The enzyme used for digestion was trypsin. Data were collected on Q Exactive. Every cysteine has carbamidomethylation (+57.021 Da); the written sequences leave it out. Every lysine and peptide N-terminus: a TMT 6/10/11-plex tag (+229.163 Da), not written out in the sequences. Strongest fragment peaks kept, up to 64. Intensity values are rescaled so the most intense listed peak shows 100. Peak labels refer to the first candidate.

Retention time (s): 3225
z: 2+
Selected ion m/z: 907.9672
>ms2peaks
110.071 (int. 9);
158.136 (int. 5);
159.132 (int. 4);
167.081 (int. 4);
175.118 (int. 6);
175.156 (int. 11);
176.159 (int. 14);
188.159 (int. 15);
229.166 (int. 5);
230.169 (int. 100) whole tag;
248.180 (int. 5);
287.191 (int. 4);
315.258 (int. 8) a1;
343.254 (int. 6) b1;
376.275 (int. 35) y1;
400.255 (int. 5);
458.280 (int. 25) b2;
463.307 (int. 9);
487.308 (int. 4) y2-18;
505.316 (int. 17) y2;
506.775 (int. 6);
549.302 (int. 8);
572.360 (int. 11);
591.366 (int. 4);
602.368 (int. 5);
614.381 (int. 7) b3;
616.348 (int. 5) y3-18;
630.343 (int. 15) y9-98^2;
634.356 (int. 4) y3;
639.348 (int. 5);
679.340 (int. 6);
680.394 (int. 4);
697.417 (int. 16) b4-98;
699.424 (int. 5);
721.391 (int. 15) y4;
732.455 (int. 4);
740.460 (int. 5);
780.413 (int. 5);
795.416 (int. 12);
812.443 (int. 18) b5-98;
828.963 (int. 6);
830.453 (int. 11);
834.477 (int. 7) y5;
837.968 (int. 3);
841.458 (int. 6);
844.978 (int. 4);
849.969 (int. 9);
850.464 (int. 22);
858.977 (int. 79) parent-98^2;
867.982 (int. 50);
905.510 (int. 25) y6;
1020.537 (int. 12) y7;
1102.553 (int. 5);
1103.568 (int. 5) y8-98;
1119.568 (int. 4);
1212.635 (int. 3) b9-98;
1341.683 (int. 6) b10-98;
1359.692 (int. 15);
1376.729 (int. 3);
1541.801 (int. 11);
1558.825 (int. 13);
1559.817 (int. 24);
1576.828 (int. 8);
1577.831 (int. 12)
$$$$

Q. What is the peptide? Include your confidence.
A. IDRT[+79.9663]DAISEEK
Posterior probability: 0.99